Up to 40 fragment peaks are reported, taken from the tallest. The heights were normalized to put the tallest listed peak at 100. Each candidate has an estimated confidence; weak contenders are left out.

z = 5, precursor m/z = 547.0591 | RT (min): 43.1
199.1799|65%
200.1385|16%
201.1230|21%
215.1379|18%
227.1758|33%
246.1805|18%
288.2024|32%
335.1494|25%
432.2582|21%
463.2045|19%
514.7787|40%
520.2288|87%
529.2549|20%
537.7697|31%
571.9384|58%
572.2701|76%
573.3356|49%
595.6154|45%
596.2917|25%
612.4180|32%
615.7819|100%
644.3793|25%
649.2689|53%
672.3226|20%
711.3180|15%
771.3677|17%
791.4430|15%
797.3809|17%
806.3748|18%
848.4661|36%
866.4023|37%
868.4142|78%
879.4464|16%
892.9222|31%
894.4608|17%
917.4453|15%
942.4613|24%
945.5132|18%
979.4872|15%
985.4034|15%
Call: AKC[Carbamidomethyl]FEKNEAIQAAHDAVAQEGQC[Carbamidomethyl]R, 90%
Mods: carbamidomethylation on C3 and carbamidomethylation on C23
Molecular formula: C112H179N37O39S2
Precursor mass error: -0.4 ppm
Cleavages seen: 9 of 23
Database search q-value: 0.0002
Protein match: Ubiquitin carboxyl-terminal hydrolase isozyme L1 (UCHL1, P09936)
Precursor neutral mass: 2730.259 Da
Peak annotations: y2 at 335.15, y3 at 463.20, y4 at 520.23, y5 at 649.27, b2 at 200.14, b10^2+ at 596.29, b15^3+ at 571.94, b16^2+ at 892.92, b16^3+ at 595.62, b17^2+ at 942.46, b15^3+ isotope at 572.27

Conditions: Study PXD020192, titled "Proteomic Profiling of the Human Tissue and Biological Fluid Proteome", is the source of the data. Sample organism: Homo sapiens. Pulverized frozen autopsy tissue extracted with 0.2% RapiGest in ammonium bicarbonate, pooled by tissue type, reduced with DTT, alkylated with iodoacetamide, trypsin digested; label-free LC-MS/MS on Q Exactive HF-X. Sample conditions: material: frontal cortex; clinical group: normal. Protein cleavage by trypsin. Note that fragmentation was by HCD.